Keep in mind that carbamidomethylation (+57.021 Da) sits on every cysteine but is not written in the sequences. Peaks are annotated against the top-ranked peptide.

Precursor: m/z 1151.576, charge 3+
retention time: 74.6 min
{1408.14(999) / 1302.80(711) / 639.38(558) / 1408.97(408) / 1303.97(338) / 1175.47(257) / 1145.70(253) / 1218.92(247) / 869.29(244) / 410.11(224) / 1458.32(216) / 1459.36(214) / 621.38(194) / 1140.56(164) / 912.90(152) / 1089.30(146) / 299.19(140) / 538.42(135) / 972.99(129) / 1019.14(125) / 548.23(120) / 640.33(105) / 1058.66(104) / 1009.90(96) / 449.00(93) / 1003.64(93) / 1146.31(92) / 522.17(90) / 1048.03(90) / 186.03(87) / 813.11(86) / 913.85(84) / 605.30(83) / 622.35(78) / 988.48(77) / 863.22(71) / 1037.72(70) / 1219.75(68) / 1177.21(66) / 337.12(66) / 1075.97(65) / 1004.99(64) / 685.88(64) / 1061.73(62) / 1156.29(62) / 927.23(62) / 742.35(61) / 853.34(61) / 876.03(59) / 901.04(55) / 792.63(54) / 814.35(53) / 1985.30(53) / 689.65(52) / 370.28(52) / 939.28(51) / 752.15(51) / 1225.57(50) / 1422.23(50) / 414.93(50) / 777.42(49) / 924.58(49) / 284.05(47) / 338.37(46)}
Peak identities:
522.17: y4
853.34: y7 +DTD
924.58: y8 +A
1061.73: y9 +H
927.23: y16^2
1175.47: y21^2
1218.92: y22^2 +S
1302.80: y24^2 +PA
1408.14: y26^2 +PL
1458.32: y27^2 +T
972.99: y27^3
410.11: b4
538.42: b5 +Q
639.38: b6 +T
1985.30: b19
1140.56: y10-H2O
621.38: b6-H2O
813.11: y14^2 or y22^3
1145.70: precursor-H2O^3
640.33: b6 13C
Possible peptides:
* (pyro)-QLGQQTPLPASPEAAQLDRVPNPHADTDYLAR: probable
Share of listed intensity explained: 52%; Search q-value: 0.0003; Order taken from the database: Q1-Q4, P7-L8, P9-A10, P12-Q16, L17-R19, V20-P23, D26-D28, Y29-R32

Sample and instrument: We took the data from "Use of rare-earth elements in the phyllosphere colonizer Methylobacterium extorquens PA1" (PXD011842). The sample comes from Methylorubrum extorquens PA1. Recorded for this sample: strain: PA1; material: bacterial cells. Proteins were cut into peptides with trypsin. The fragmentation method was HCD, and the measurements were made on Orbitrap Fusion. Fragments were measured at unit resolution, so match them within 0.5 m/z.